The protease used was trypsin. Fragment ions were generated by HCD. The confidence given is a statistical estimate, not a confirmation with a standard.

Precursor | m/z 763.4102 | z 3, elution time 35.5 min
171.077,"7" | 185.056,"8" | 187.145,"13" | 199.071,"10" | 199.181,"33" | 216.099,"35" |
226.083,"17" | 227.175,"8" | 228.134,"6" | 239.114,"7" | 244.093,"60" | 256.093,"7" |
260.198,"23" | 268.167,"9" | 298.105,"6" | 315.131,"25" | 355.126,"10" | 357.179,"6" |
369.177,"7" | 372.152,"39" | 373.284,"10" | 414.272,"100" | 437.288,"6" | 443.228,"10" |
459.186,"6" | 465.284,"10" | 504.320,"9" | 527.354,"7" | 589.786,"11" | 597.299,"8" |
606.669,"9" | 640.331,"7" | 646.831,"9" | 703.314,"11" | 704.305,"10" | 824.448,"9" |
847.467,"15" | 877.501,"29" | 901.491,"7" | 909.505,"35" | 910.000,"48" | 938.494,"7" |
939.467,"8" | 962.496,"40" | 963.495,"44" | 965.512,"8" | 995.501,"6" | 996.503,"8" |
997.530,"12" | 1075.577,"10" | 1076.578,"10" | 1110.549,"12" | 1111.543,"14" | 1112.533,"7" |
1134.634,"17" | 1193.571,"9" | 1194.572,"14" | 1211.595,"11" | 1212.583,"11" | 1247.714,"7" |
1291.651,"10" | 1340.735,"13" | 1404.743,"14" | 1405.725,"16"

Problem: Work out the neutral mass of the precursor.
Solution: Using (m/z − 1.00728) × 3, the mass is 2287.209 Da.

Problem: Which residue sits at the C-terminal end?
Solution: K, lysine.

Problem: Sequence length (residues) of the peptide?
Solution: Length: 21 residues.

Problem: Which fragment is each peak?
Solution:
* 260.20 = y2 +IK
* 414.27 = y4 +PG
* 527.35 = y5 +I
* 1134.63 = y10
* 1247.71 = y11 +L
* 909.51 = y16 2+
* 244.09 = b2 +NE
* 315.13 = b3 +A
* 372.15 = b4 +G
* 1291.65 = b12
* 877.50 = y16-CH4SO 2+
* 226.08 = b2-H2O
* 298.11 = b3-NH3
* 355.13 = b4-NH3
* 216.10 = a2
* 228.13 = int(AGV)
* 268.17 = int(IPG)
* 357.18 = int(ENI)
* 910.00 = y16 2+ isotope

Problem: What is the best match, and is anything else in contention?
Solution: NEAGVPM[Oxidation]VNLLHNENIIPGIK
Reliability: firm
Alternative assignments: -

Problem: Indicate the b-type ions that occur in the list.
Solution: b2, b3, b4 and b12.

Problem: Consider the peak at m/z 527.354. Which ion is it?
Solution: The identity of the m/z 527.354 peak is y5: the last 5 residues (IPGIK), charge 1+.

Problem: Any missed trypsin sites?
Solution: No, none.

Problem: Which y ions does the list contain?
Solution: y2, y4, y5, y10, y11 and y16.